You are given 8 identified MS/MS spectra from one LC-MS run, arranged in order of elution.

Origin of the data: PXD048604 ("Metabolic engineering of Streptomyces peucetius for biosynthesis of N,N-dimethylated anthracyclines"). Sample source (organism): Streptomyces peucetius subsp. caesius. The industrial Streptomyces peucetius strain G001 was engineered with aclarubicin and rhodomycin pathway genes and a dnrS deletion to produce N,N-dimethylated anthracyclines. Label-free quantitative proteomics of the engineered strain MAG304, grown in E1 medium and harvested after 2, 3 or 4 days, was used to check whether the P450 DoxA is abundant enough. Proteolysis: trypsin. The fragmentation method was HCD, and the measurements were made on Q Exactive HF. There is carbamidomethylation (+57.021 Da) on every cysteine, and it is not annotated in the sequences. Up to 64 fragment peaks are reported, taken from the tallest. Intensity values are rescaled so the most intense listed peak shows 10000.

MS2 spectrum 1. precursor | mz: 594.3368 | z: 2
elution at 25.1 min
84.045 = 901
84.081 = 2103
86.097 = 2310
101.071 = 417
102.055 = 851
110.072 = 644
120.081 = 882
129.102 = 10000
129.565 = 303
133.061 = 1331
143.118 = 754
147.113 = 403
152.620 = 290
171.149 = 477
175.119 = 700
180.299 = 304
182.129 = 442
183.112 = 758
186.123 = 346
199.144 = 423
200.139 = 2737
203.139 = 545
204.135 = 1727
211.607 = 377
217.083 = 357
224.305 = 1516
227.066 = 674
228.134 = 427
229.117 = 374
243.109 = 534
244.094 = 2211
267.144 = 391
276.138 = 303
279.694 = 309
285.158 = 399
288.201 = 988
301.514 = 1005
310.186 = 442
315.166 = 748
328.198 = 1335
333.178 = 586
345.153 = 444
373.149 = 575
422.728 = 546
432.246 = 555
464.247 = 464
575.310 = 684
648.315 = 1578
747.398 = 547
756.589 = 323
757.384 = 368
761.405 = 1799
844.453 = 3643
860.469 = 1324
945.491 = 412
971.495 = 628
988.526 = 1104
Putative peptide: AKQVLSEVEGK, 99%
Molecular formula: C51H90N14O18
Cleavages seen: 8 of 10
Residues the ladder does not order: A1-K2, S6-E7
Assigned peaks:
84.045 = 901 imm(E-H2O)
84.081 = 2103 imm(K-NH3)
86.097 = 2310 imm(L/I)
101.071 = 417 imm(Q)
102.055 = 851 imm(E)
110.072 = 644 unknown
120.081 = 882 unknown
129.102 = 10000 y_1-H2O
129.565 = 303 unknown
133.061 = 1331 unknown
143.118 = 754 unknown
147.113 = 403 y_1
152.620 = 290 unknown
171.149 = 477 unknown
175.119 = 700 unknown
180.299 = 304 unknown
182.129 = 442 b_2-H2O
183.112 = 758 b_2-NH3
186.123 = 346 y_2-H2O
199.144 = 423 unknown
200.139 = 2737 b_2
203.139 = 545 unknown
204.135 = 1727 y_2
211.607 = 377 unknown
217.083 = 357 unknown
224.305 = 1516 unknown
227.066 = 674 unknown
228.134 = 427 unknown
229.117 = 374 unknown
243.109 = 534 unknown
244.094 = 2211 unknown
267.144 = 391 unknown
276.138 = 303 unknown
279.694 = 309 unknown
285.158 = 399 unknown
288.201 = 988 unknown
301.514 = 1005 unknown
310.186 = 442 b_3-H2O
315.166 = 748 y_3-H2O
328.198 = 1335 b_3
333.178 = 586 y_3
345.153 = 444 unknown
373.149 = 575 unknown
422.728 = 546 unknown
432.246 = 555 y_4
464.247 = 464 unknown
575.310 = 684 unknown
648.315 = 1578 y_6
747.398 = 547 unknown
756.589 = 323 unknown
757.384 = 368 unknown
761.405 = 1799 y_7
844.453 = 3643 unknown
860.469 = 1324 y_8
945.491 = 412 unknown
971.495 = 628 y_9-NH3
988.526 = 1104 y_9

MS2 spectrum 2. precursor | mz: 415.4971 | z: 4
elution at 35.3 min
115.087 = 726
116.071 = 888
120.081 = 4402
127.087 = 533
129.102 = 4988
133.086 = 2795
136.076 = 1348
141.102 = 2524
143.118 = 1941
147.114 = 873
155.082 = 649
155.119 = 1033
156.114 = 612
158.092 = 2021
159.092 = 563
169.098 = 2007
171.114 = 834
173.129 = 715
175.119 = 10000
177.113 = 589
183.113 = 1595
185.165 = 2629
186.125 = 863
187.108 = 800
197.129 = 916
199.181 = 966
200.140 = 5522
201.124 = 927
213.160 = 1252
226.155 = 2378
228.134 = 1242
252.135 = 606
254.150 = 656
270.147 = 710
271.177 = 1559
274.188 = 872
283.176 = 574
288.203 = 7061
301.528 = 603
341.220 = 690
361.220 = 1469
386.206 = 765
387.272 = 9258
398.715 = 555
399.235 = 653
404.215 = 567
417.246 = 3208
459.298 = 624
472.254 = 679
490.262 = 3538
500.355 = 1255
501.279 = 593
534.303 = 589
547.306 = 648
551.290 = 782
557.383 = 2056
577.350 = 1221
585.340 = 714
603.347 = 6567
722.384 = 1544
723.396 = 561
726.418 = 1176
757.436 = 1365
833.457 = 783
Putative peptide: KSTSFGPKPATGLVLR, 99%
Molecular formula: C75H127N21O21
Cleavages seen: 10 of 15
Residues the ladder does not order: K1-T3, G6-K8, P9-A10
Assigned peaks:
115.087 = 726 unknown
116.071 = 888 unknown
120.081 = 4402 imm(F)
127.087 = 533 unknown
129.102 = 4988 unknown
133.086 = 2795 unknown
136.076 = 1348 unknown
141.102 = 2524 unknown
143.118 = 1941 unknown
147.114 = 873 unknown
155.082 = 649 unknown
155.119 = 1033 unknown
156.114 = 612 unknown
158.092 = 2021 y_1-NH3
159.092 = 563 b_3^2+
169.098 = 2007 unknown
171.114 = 834 unknown
173.129 = 715 unknown
175.119 = 10000 y_1
177.113 = 589 unknown
183.113 = 1595 unknown
185.165 = 2629 unknown
186.125 = 863 unknown
187.108 = 800 unknown
197.129 = 916 unknown
199.181 = 966 unknown
200.140 = 5522 unknown
201.124 = 927 unknown
213.160 = 1252 unknown
226.155 = 2378 unknown
228.134 = 1242 unknown
252.135 = 606 int(PAT-H2O)
254.150 = 656 unknown
270.147 = 710 int(PAT)
271.177 = 1559 y_2-NH3
274.188 = 872 unknown
283.176 = 574 int(GPK)
288.203 = 7061 y_2
301.528 = 603 unknown
341.220 = 690 unknown
361.220 = 1469 unknown
386.206 = 765 b_4-H2O
387.272 = 9258 y_3
398.715 = 555 unknown
399.235 = 653 unknown
404.215 = 567 b_4
417.246 = 3208 unknown
459.298 = 624 unknown
472.254 = 679 unknown
490.262 = 3538 unknown
500.355 = 1255 y_4
501.279 = 593 b_10^2+
534.303 = 589 unknown
547.306 = 648 unknown
551.290 = 782 b_5
557.383 = 2056 y_5
577.350 = 1221 unknown
585.340 = 714 unknown
603.347 = 6567 unknown
722.384 = 1544 unknown
723.396 = 561 unknown
726.418 = 1176 unknown
757.436 = 1365 y_15-NH3^2+
833.457 = 783 b_8

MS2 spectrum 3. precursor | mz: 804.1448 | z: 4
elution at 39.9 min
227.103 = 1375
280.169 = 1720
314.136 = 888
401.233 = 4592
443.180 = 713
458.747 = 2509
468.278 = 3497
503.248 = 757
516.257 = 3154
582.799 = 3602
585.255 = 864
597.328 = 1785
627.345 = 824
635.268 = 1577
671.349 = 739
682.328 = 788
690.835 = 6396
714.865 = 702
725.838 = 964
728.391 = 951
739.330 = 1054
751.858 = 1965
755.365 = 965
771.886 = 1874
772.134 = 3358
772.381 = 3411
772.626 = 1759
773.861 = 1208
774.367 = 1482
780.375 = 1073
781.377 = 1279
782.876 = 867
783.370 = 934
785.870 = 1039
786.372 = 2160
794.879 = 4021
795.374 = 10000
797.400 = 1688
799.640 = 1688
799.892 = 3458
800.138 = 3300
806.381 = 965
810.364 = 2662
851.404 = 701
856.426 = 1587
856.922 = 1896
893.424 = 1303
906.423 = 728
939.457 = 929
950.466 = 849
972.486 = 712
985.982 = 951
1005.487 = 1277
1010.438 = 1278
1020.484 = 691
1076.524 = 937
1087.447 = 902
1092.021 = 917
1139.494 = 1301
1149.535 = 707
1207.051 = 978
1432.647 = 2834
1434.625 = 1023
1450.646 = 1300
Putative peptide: ELRVEGECLSVRPADSTAPDDDLEERVR, 90%
Molecular formula: C131H217N41O51S
Cleavages seen: 10 of 27
Residues the ladder does not order: L2-E5, G6-R12, P13-D15, S16-T17, P19-D20, L23-E24, E25-R28
Assigned peaks:
227.103 = 1375 unknown
280.169 = 1720 y_4^2+
314.136 = 888 unknown
401.233 = 4592 y_6^2+
443.180 = 713 unknown
458.747 = 2509 y_7^2+
468.278 = 3497 unknown
503.248 = 757 unknown
516.257 = 3154 y_8^2+
582.799 = 3602 unknown
585.255 = 864 unknown
597.328 = 1785 unknown
627.345 = 824 b_5
635.268 = 1577 unknown
671.349 = 739 y_5-NH3
682.328 = 788 unknown
690.835 = 6396 unknown
714.865 = 702 b_12^2+
725.838 = 964 unknown
728.391 = 951 unknown
739.330 = 1054 unknown
751.858 = 1965 y_13^2+
755.365 = 965 unknown
771.886 = 1874 y_27^4+
772.134 = 3358 y_27^4+ isotope
772.381 = 3411 y_27^4+ 2nd isotope
772.626 = 1759 y_27^4+ 3rd isotope
773.861 = 1208 unknown
774.367 = 1482 unknown
780.375 = 1073 unknown
781.377 = 1279 unknown
782.876 = 867 unknown
783.370 = 934 unknown
785.870 = 1039 unknown
786.372 = 2160 unknown
794.879 = 4021 unknown
795.374 = 10000 unknown
797.400 = 1688 unknown
799.640 = 1688 parent-H2O^4+
799.892 = 3458 parent-NH3^4+
800.138 = 3300 parent-NH3^4+ isotope
806.381 = 965 unknown
810.364 = 2662 unknown
851.404 = 701 unknown
856.426 = 1587 b_15^2+
856.922 = 1896 b_15^2+ isotope
893.424 = 1303 y_16^2+
906.423 = 728 unknown
939.457 = 929 unknown
950.466 = 849 b_17^2+
972.486 = 712 unknown
985.982 = 951 b_18^2+
1005.487 = 1277 unknown
1010.438 = 1278 unknown
1020.484 = 691 unknown
1076.524 = 937 unknown
1087.447 = 902 unknown
1092.021 = 917 b_20^2+
1139.494 = 1301 unknown
1149.535 = 707 b_21^2+
1207.051 = 978 b_22^2+
1432.647 = 2834 unknown
1434.625 = 1023 unknown
1450.646 = 1300 unknown

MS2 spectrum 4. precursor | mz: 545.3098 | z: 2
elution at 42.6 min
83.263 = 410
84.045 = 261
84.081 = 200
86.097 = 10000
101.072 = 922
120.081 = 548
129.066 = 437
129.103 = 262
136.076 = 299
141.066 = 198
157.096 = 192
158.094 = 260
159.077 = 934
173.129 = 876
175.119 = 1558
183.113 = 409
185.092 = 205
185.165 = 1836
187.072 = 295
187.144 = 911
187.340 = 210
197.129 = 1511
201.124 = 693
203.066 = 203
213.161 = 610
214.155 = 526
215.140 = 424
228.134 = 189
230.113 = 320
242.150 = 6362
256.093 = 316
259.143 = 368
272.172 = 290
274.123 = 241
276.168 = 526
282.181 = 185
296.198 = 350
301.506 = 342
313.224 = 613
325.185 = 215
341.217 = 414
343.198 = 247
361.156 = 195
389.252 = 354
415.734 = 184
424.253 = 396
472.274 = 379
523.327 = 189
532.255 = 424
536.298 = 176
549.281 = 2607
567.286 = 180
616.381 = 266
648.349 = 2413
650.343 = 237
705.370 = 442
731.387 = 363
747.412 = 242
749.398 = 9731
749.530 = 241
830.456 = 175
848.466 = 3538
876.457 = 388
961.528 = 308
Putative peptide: GALVTVCLTR, 99%
Molecular formula: C46H84N14O14S
Cleavages seen: 8 of 9
Residues the ladder does not order: G1-A2
Assigned peaks:
83.263 = 410 unknown
84.045 = 261 unknown
84.081 = 200 unknown
86.097 = 10000 imm(L/I)
101.072 = 922 a_2
120.081 = 548 unknown
129.066 = 437 b_2
129.103 = 262 unknown
136.076 = 299 unknown
141.066 = 198 unknown
157.096 = 192 unknown
158.094 = 260 y_1-NH3
159.077 = 934 unknown
173.129 = 876 int(VT-CO)
175.119 = 1558 y_1
183.113 = 409 int(VT-H2O)
185.092 = 205 unknown
185.165 = 1836 int(LV-CO)
187.072 = 295 unknown
187.144 = 911 int(LT-CO)
187.340 = 210 unknown
197.129 = 1511 int(LT-H2O)
201.124 = 693 int(VT)
203.066 = 203 unknown
213.161 = 610 int(LV)
214.155 = 526 a_3
215.140 = 424 int(LT)
228.134 = 189 unknown
230.113 = 320 unknown
242.150 = 6362 b_3
256.093 = 316 unknown
259.143 = 368 y_2-NH3
272.172 = 290 unknown
274.123 = 241 int(CL)
276.168 = 526 y_2
282.181 = 185 unknown
296.198 = 350 unknown
301.506 = 342 unknown
313.224 = 613 a_4
325.185 = 215 unknown
341.217 = 414 b_4
343.198 = 247 unknown
361.156 = 195 int(TVC)
389.252 = 354 y_3
415.734 = 184 y_7-H2O^2+
424.253 = 396 b_5-H2O
472.274 = 379 y_8-H2O^2+
523.327 = 189 b_6-H2O
532.255 = 424 y_4-NH3
536.298 = 176 parent-H2O^2+
549.281 = 2607 y_4
567.286 = 180 unknown
616.381 = 266 unknown
648.349 = 2413 y_5
650.343 = 237 unknown
705.370 = 442 unknown
731.387 = 363 y_6-H2O
747.412 = 242 unknown
749.398 = 9731 y_6
749.530 = 241 unknown
830.456 = 175 y_7-H2O
848.466 = 3538 y_7
876.457 = 388 unknown
961.528 = 308 unknown

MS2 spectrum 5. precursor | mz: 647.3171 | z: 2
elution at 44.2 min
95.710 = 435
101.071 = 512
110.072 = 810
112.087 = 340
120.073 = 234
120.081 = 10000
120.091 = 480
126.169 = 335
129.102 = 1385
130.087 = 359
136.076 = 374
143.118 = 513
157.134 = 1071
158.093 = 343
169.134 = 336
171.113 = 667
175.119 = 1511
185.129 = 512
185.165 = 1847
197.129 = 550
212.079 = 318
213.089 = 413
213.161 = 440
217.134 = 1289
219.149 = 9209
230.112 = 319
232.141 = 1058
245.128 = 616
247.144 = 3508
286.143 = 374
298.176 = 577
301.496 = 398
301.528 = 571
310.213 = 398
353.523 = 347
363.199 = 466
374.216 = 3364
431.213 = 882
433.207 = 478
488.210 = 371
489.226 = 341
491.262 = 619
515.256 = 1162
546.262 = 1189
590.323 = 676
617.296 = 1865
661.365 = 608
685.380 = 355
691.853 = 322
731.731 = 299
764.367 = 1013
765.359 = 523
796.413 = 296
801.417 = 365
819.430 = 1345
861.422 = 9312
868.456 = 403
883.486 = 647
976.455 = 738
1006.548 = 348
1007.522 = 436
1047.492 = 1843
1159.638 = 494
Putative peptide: FVADPFAGDAGAR, 99%
Molecular formula: C58H84N16O18
Cleavages seen: 8 of 12
Residues the ladder does not order: F1-V2, G8-D9, A10-A12
Assigned peaks:
95.710 = 435 unknown
101.071 = 512 unknown
110.072 = 810 unknown
112.087 = 340 imm(R-NH3)
120.073 = 234 unknown
120.081 = 10000 imm(F)
120.091 = 480 unknown
126.169 = 335 unknown
129.102 = 1385 unknown
130.087 = 359 unknown
136.076 = 374 unknown
143.118 = 513 int(VA-CO)
157.134 = 1071 unknown
158.093 = 343 y_1-NH3
169.134 = 336 unknown
171.113 = 667 int(VA)
175.119 = 1511 y_1
185.129 = 512 unknown
185.165 = 1847 unknown
197.129 = 550 unknown
212.079 = 318 unknown
213.089 = 413 int(DP)
213.161 = 440 unknown
217.134 = 1289 int(PF-CO)
219.149 = 9209 a_2
230.112 = 319 unknown
232.141 = 1058 unknown
245.128 = 616 int(PF)
247.144 = 3508 b_2
286.143 = 374 unknown
298.176 = 577 unknown
301.496 = 398 unknown
301.528 = 571 unknown
310.213 = 398 unknown
353.523 = 347 unknown
363.199 = 466 unknown
374.216 = 3364 y_4
431.213 = 882 y_9^2+
433.207 = 478 b_4
488.210 = 371 int(PFAGD)
489.226 = 341 unknown
491.262 = 619 unknown
515.256 = 1162 unknown
546.262 = 1189 y_6
590.323 = 676 unknown
617.296 = 1865 y_7
661.365 = 608 unknown
685.380 = 355 unknown
691.853 = 322 unknown
731.731 = 299 unknown
764.367 = 1013 y_8
765.359 = 523 unknown
796.413 = 296 unknown
801.417 = 365 unknown
819.430 = 1345 unknown
861.422 = 9312 y_9
868.456 = 403 unknown
883.486 = 647 unknown
976.455 = 738 y_10
1006.548 = 348 unknown
1007.522 = 436 unknown
1047.492 = 1843 y_11
1159.638 = 494 unknown

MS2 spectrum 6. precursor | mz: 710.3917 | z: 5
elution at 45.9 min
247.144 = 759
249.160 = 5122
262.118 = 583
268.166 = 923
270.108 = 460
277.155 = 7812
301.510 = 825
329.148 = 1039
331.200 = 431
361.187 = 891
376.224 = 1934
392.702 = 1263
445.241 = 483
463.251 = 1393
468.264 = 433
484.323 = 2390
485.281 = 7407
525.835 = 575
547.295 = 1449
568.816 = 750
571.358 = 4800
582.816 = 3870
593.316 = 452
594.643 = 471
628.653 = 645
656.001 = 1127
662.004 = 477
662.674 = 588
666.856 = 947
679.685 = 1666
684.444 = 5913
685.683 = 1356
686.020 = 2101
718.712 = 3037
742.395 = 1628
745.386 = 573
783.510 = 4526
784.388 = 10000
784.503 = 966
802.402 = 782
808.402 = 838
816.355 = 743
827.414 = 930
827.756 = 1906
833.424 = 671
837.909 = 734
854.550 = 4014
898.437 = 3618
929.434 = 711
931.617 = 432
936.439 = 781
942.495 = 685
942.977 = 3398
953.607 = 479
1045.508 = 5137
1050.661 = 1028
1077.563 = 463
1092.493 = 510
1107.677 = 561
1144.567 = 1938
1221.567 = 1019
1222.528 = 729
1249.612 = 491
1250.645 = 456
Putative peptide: RRPASAGSAAPAAPAPASHGTTAVAESGPVAVISPLVR, 90%
Molecular formula: C153H255N49O48
Cleavages seen: 17 of 37
Residues the ladder does not order: R1-A10, P11-A12, P14-A15, P16-G20, E26-S27, P35-R38
Assigned peaks:
247.144 = 759 unknown
249.160 = 5122 unknown
262.118 = 583 unknown
268.166 = 923 int(PVA)
270.108 = 460 unknown
277.155 = 7812 unknown
301.510 = 825 unknown
329.148 = 1039 unknown
331.200 = 431 unknown
361.187 = 891 unknown
376.224 = 1934 unknown
392.702 = 1263 unknown
445.241 = 483 unknown
463.251 = 1393 b_10^2+
468.264 = 433 unknown
484.323 = 2390 y_4
485.281 = 7407 unknown
525.835 = 575 y_10^2+
547.295 = 1449 b_12^2+
568.816 = 750 unknown
571.358 = 4800 y_5
582.816 = 3870 b_13^2+
593.316 = 452 unknown
594.643 = 471 b_20^3+
628.653 = 645 unknown
656.001 = 1127 unknown
662.004 = 477 b_22^3+
662.674 = 588 unknown
666.856 = 947 b_15^2+
679.685 = 1666 unknown
684.444 = 5913 y_6
685.683 = 1356 b_23^3+
686.020 = 2101 b_23^3+ isotope
718.712 = 3037 b_24^3+
742.395 = 1628 b_25^3+
745.386 = 573 unknown
783.510 = 4526 y_7
784.388 = 10000 unknown
784.503 = 966 unknown
802.402 = 782 unknown
808.402 = 838 unknown
816.355 = 743 unknown
827.414 = 930 unknown
827.756 = 1906 unknown
833.424 = 671 b_28^3+
837.909 = 734 unknown
854.550 = 4014 y_8
898.437 = 3618 unknown
929.434 = 711 unknown
931.617 = 432 unknown
936.439 = 781 unknown
942.495 = 685 unknown
942.977 = 3398 unknown
953.607 = 479 y_9
1045.508 = 5137 unknown
1050.661 = 1028 y_10
1077.563 = 463 b_24^2+
1092.493 = 510 unknown
1107.677 = 561 y_11
1144.567 = 1938 unknown
1221.567 = 1019 unknown
1222.528 = 729 unknown
1249.612 = 491 b_28^2+
1250.645 = 456 unknown

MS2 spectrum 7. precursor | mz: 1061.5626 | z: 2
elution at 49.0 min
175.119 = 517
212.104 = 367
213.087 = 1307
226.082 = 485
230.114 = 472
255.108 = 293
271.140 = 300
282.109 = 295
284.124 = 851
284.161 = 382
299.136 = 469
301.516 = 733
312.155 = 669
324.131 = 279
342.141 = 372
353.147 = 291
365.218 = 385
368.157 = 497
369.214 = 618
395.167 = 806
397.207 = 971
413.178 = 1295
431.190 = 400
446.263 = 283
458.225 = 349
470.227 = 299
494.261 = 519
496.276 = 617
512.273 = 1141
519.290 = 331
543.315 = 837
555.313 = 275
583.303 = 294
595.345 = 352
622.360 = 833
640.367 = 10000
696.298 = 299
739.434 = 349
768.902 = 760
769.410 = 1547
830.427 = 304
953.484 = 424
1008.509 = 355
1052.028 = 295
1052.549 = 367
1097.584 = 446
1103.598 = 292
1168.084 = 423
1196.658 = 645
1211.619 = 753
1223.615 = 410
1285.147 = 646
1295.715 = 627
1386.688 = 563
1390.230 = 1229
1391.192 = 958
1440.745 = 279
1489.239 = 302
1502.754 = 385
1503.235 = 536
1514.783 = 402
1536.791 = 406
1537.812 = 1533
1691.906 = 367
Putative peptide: SGGGTAPDAIVVDTAAVPPGIEK, 90%
Molecular formula: C92H152N24O33
Cleavages seen: 8 of 22
Residues the ladder does not order: S1-A6, P7-I10, D13-A16, G20-K23
Assigned peaks:
175.119 = 517 unknown
212.104 = 367 int(GTA-H2O)
213.087 = 1307 unknown
226.082 = 485 unknown
230.114 = 472 int(GTA)
255.108 = 293 unknown
271.140 = 300 unknown
282.109 = 295 unknown
284.124 = 851 int(APD)
284.161 = 382 unknown
299.136 = 469 unknown
301.516 = 733 unknown
312.155 = 669 unknown
324.131 = 279 unknown
342.141 = 372 b_5-H2O
353.147 = 291 unknown
365.218 = 385 int(AVPP)
368.157 = 497 unknown
369.214 = 618 unknown
395.167 = 806 unknown
397.207 = 971 int(PDAI)
413.178 = 1295 b_6-H2O
431.190 = 400 b_6
446.263 = 283 y_4
458.225 = 349 unknown
470.227 = 299 unknown
494.261 = 519 int(PPGIE)
496.276 = 617 int(PDAIV)
512.273 = 1141 unknown
519.290 = 331 unknown
543.315 = 837 y_5
555.313 = 275 unknown
583.303 = 294 unknown
595.345 = 352 int(PDAIVV)
622.360 = 833 y_6-H2O
640.367 = 10000 y_6
696.298 = 299 b_9-H2O
739.434 = 349 y_7
768.902 = 760 unknown
769.410 = 1547 unknown
830.427 = 304 unknown
953.484 = 424 unknown
1008.509 = 355 unknown
1052.028 = 295 unknown
1052.549 = 367 parent-H2O^2+
1097.584 = 446 y_11
1103.598 = 292 unknown
1168.084 = 423 unknown
1196.658 = 645 y_12
1211.619 = 753 unknown
1223.615 = 410 unknown
1285.147 = 646 unknown
1295.715 = 627 y_13
1386.688 = 563 unknown
1390.230 = 1229 unknown
1391.192 = 958 unknown
1440.745 = 279 unknown
1489.239 = 302 unknown
1502.754 = 385 unknown
1503.235 = 536 unknown
1514.783 = 402 unknown
1536.791 = 406 unknown
1537.812 = 1533 unknown
1691.906 = 367 y_17

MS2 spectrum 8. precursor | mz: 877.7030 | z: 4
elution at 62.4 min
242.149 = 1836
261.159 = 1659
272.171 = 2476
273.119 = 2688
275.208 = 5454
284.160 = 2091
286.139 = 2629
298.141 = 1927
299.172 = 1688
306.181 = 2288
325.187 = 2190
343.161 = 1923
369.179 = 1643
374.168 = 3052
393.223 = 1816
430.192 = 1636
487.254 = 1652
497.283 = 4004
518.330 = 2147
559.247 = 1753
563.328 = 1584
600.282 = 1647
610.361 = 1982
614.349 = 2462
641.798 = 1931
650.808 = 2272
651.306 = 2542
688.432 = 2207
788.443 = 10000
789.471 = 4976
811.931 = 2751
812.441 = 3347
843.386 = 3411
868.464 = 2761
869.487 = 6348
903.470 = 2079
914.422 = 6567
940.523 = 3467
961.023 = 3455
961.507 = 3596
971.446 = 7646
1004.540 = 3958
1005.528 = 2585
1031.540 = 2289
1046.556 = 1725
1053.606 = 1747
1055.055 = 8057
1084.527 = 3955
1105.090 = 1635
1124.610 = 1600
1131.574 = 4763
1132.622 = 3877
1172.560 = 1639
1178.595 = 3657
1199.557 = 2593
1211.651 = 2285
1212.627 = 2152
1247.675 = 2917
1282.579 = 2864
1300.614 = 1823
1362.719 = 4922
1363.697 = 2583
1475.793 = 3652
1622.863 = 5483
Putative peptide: STLMHCLAGLDTVTSGQIFLDDTEITGLKDKK, 99%
Molecular formula: C151H251N39O52S2
Cleavages seen: 17 of 31
Residues the ladder does not order: S1-L7, G16-I18, D22-I25, G27-L28, K29-D30
Assigned peaks:
242.149 = 1836 int(QI)
261.159 = 1659 int(IF)
272.171 = 2476 unknown
273.119 = 2688 int(SGQ)
275.208 = 5454 y_2
284.160 = 2091 b_3-H2O
286.139 = 2629 int(GLD)
298.141 = 1927 unknown
299.172 = 1688 int(GQI)
306.181 = 2288 unknown
325.187 = 2190 unknown
343.161 = 1923 unknown
369.179 = 1643 unknown
374.168 = 3052 int(TSGQ)
393.223 = 1816 unknown
430.192 = 1636 unknown
487.254 = 1652 unknown
497.283 = 4004 unknown
518.330 = 2147 y_4
559.247 = 1753 unknown
563.328 = 1584 unknown
600.282 = 1647 b_11^2+
610.361 = 1982 unknown
614.349 = 2462 unknown
641.798 = 1931 b_12-H2O^2+
650.808 = 2272 b_12^2+
651.306 = 2542 b_12^2+ isotope
688.432 = 2207 y_6
788.443 = 10000 unknown
789.471 = 4976 y_7
811.931 = 2751 y_14^2+
812.441 = 3347 unknown
843.386 = 3411 b_7
868.464 = 2761 unknown
869.487 = 6348 unknown
903.470 = 2079 unknown
914.422 = 6567 b_8
940.523 = 3467 unknown
961.023 = 3455 y_17^2+
961.507 = 3596 unknown
971.446 = 7646 b_9
1004.540 = 3958 y_18^2+
1005.528 = 2585 unknown
1031.540 = 2289 unknown
1046.556 = 1725 y_19-NH3^2+
1053.606 = 1747 unknown
1055.055 = 8057 y_19^2+
1084.527 = 3955 b_10
1105.090 = 1635 unknown
1124.610 = 1600 unknown
1131.574 = 4763 unknown
1132.622 = 3877 unknown
1172.560 = 1639 unknown
1178.595 = 3657 unknown
1199.557 = 2593 b_11
1211.651 = 2285 unknown
1212.627 = 2152 y_22^2+
1247.675 = 2917 y_11
1282.579 = 2864 b_12-H2O
1300.614 = 1823 b_12
1362.719 = 4922 y_12
1363.697 = 2583 unknown
1475.793 = 3652 y_13
1622.863 = 5483 y_14